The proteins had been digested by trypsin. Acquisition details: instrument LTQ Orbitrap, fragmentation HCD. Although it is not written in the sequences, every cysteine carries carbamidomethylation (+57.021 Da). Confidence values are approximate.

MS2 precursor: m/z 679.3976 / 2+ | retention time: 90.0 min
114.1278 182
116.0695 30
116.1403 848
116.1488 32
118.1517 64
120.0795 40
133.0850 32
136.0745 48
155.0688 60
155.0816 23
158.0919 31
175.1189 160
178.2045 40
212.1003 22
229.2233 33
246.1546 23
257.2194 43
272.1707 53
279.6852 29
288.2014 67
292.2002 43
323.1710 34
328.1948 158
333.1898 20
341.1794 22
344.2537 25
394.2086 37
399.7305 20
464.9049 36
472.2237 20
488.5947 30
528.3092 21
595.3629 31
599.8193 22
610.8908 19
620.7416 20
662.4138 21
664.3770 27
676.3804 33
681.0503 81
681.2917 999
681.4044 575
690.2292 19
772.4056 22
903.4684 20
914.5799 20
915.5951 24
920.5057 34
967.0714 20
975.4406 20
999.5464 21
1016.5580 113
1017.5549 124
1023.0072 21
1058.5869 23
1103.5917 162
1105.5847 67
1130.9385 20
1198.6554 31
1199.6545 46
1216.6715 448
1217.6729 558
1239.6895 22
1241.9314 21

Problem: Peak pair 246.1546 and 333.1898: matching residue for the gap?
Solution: Gap: 87.0352 | Match: serine (S) | Residue mass: 87.0320

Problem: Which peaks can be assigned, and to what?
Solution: 175.1189 y1 | 246.1546 y2 | 333.1898 y3 | 676.3804 y6 | 1016.5580 y10 | 1103.5917 y11 | 1216.6715 y12 | 158.0919 y1-NH3 | 528.3092 y5-NH3 | 1198.6554 y12-H2O | 1199.6545 y12-NH3 | 114.1278 a1 | 341.1794 int(PGSV) | 472.2237 int(PGSVM) | 1017.5549 y10 M+1 | 1217.6729 y12 M+1

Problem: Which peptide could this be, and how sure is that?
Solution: (me2)-LLSPGSVMLVSAR (prob. 90%)